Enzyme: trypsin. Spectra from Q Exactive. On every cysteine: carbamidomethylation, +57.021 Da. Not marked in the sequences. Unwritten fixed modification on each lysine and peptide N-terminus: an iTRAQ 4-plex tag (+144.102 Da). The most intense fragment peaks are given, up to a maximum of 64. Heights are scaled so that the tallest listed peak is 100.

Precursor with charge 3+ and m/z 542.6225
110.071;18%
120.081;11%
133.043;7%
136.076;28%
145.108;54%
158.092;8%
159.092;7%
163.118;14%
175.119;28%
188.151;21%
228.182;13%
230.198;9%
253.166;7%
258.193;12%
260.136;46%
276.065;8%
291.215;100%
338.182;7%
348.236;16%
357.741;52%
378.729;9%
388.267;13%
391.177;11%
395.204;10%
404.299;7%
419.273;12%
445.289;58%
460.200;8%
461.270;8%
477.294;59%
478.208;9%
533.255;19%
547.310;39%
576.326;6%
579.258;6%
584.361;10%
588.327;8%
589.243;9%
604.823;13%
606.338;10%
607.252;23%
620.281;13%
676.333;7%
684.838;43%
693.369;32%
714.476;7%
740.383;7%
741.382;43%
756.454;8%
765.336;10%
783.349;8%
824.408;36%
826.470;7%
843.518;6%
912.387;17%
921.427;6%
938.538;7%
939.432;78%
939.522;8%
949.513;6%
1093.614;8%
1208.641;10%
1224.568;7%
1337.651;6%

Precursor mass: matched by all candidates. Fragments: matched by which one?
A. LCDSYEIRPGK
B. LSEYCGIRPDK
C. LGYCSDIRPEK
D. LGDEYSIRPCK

Answer: A (LCDSYEIRPGK). Counting the matched b and y ions gives 16 for A, 3 for B, 3 for C and 3 for D.

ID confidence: 0.99
Annotation:
133.043,immonium C(cam)
136.076,immonium Y
145.108,whole tag
230.198,a1
258.193,b1
276.065,internal CD
291.215,y1
348.236,y2
357.741,y5++
445.289,y3
533.255,b3
547.310,y8++
584.361,y4-NH3
604.823,y9++
620.281,b4
684.838,y10++
714.476,y5
765.336,b5-H2O
783.349,b5
843.518,y6
912.387,b6
1093.614,y8
1208.641,y9